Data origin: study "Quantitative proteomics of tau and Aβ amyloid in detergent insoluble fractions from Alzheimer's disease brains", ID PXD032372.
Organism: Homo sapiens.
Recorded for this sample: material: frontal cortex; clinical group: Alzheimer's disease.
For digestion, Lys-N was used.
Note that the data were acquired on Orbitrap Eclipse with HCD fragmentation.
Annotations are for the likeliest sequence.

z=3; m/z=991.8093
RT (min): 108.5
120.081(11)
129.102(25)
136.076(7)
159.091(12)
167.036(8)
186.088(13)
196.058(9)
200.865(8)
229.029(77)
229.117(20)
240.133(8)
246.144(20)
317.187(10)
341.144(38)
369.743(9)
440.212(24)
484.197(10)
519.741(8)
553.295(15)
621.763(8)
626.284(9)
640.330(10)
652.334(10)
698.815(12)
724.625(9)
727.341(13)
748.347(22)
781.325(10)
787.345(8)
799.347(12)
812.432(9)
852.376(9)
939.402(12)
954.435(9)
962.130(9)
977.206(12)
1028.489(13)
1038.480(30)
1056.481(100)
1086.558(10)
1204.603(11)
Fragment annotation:
  246.144 y2 +NL
  1056.481 b10
  698.815 b13^2 +PEN
  748.347 b14^2 +V
  229.117 y2-NH3
  240.133 b2-H2O
  852.376 b8-H2O
  939.402 b9-H2O
  519.741 b10-H2O^2
  1028.489 a10
  341.144 int. PEN
  440.212 int. VPEN
  553.295 int. PENVL
  640.330 int. PENVLS
  120.081 imm F
Possible peptides:
- KEPVGDDESVPENVLSFDDLTADALANL 60%
Neutral mass: 2972.406 Da